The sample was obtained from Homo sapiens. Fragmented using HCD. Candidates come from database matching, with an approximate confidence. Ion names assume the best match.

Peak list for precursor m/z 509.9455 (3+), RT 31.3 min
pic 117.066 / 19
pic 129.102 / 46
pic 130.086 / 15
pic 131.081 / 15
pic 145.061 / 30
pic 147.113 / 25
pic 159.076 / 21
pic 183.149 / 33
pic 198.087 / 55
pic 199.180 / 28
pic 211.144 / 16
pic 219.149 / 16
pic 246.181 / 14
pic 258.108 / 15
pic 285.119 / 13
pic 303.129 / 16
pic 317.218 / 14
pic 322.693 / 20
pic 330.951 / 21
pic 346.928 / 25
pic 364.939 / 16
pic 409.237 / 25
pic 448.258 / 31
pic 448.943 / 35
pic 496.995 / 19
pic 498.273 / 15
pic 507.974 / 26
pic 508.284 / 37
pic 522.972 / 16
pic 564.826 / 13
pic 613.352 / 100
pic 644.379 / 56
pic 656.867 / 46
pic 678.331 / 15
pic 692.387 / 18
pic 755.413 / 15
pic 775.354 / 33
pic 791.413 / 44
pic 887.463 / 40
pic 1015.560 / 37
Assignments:
y1: 147.113
y2: 246.181
y3: 317.218
y4: 448.258
y6: 644.379
y6^2: 322.693
y8: 887.463
y9: 1015.560
y9^2: 508.284
y10^2: 564.826
y11^2: 613.352
y12^2: 656.867
y13^2: 692.387
b2: 145.061
b4: 303.129
y1-H2O: 129.102
y1-NH3: 130.086
y7-NH3: 755.413
b3-H2O: 198.087
b4-H2O: 285.119
a2: 117.066
internal SA-CO: 131.081
internal SA: 159.076
internal PI-CO: 183.149
internal PI: 211.144
internal PVMAV: 498.273
Assignment: GSASPIKDQPVMAVK (99%)
Modifications: none | Precursor mass error: +1.3 ppm | Bonds covered: 11 of 14 | Taxon: Homo sapiens